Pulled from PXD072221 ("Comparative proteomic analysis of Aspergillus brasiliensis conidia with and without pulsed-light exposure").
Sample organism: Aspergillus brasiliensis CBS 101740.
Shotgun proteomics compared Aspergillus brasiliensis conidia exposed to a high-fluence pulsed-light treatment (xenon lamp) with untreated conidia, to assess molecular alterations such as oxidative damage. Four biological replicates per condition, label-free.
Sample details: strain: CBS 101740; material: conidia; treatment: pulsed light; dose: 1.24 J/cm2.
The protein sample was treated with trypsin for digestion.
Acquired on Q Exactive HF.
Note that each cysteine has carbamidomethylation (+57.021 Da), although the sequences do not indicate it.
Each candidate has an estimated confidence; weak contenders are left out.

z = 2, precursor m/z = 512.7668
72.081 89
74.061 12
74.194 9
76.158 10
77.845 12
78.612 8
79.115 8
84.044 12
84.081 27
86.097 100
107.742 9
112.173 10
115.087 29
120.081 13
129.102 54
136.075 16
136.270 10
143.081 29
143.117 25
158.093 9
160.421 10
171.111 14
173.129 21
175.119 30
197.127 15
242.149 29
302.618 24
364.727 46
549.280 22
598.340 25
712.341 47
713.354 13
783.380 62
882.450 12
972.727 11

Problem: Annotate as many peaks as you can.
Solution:
- y1, 175.119
- y4, 549.280
- y5, 712.341
- y6, 783.380
- y7, 882.450
- b2, 143.081
- b3, 242.149
- y1-17, 158.093
- a2, 115.087
- internal AV-28, 143.117
- internal AV, 171.111
- imm(V), 72.081
- imm(T), 74.061
- imm(L/I), 86.097
- imm(Y), 136.075

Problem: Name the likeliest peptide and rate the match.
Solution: AAVAYCLTR - almost certain, 99%

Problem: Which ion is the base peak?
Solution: For m/z 86.097, the assignment is imm(L/I): the immonium ion of leucine or isoleucine.

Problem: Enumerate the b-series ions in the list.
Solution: b2 and b3.